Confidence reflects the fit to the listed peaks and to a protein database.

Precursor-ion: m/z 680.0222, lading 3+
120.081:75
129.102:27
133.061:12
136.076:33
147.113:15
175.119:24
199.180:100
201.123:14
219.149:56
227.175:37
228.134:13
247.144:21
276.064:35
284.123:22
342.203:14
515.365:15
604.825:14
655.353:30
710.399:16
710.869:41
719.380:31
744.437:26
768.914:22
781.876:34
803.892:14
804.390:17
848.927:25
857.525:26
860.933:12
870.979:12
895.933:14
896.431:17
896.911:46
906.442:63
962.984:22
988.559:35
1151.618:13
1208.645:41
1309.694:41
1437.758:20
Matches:
* ILDC[+57.0215]VQTGYMLNDKVIR - near certain
PTMs: carbamidomethylation on C4
Formula: C88H148N24O27S2
Theoretical neutral mass: 2037.0387 Da
Mass error: +3.0 ppm
Protein: Protein GrpE (grpE, A0A412XUZ5)
Protein positions: 187-203
Taxon: Bacteroides intestinalis
Residues whose order the peaks leave open: N12-D13, K14-I16
Marked peaks:
* 136.08 = Y immonium
* 175.12 = y1
* 199.18 = a2
* 227.18 = b2
* 228.13 = int. VQ
* 276.06 = int. DC[+57.0215]
* 342.20 = b3
* 515.37 = y4
* 604.83 = y10^2
* 655.35 = y11^2
* 710.87 = y12-17^2
* 719.38 = y12^2
* 744.44 = y6
* 768.91 = y13^2
* 848.93 = y14^2
* 857.53 = y7
* 906.44 = y15^2
* 962.98 = y16^2
* 988.56 = y8
* 1151.62 = y9
* 1208.65 = y10
* 1309.69 = y11
* 1437.76 = y12

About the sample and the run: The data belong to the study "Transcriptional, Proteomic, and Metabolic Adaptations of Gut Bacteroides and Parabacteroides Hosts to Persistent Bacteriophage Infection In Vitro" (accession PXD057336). Enzyme: trypsin. MS instrument: Orbitrap Exploris 480 | fragmentation: HCD.